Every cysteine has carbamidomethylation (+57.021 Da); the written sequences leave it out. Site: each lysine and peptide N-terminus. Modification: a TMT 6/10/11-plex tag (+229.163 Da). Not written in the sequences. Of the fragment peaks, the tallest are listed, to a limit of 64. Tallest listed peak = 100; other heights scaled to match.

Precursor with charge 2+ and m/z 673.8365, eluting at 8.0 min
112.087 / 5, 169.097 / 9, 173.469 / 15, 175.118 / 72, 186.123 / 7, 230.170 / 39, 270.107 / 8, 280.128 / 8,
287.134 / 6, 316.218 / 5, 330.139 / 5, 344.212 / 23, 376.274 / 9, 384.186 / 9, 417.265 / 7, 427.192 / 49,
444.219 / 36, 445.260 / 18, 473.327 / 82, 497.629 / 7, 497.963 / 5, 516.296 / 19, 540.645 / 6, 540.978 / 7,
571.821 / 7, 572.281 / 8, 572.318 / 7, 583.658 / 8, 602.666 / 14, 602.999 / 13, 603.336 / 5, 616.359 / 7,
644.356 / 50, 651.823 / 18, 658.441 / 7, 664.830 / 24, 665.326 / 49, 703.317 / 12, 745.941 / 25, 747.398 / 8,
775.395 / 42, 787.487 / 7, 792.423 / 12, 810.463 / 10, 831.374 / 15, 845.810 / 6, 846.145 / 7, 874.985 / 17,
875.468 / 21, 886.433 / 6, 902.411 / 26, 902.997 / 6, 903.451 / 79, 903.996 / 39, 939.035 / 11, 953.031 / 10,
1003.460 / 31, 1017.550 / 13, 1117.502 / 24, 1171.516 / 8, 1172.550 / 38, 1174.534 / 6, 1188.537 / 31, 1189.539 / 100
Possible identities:
1. NTAQMQPGDR (99%)
Modifications: only the fixed ones
Matched intensity: 53%
Cleavages seen: 7 of 9
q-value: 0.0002
Fragment annotation: imm. R-NH3 (112.09), y1+ (175.12), whole tag (230.17), int. PGD (270.11), a1+ (316.22), y3-NH3+ (330.14), b1+ (344.21), a2+ (417.27), y4-NH3+ (427.19), y4+ (444.22), b2+ (445.26), b3+ (516.30), y5+ (572.28), a4+ (616.36), b4+ (644.36), p-H2O++ (664.83), p-NH3++ (665.33), y6+ (703.32), a5+ (747.40), b5+ (775.40), y7+ (831.37), b6-NH3+ (886.43), y8+ (902.41), b6+ (903.45), y9+ (1003.46), b9+ (1172.55)

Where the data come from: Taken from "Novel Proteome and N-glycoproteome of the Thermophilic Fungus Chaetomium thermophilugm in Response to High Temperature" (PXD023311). This sample is of Thermochaetoides thermophila origin. The sample: strain: CGMCC 3.17990; material: mycelium; medium: CCM medium; time: 3 days growth; temperature: 30, 50 and 55 °C mixed in one TMT set; fraction: 10. Protease used: trypsin. Tandem mass spectra were obtained on Q Exactive Plus by means of HCD fragmentation.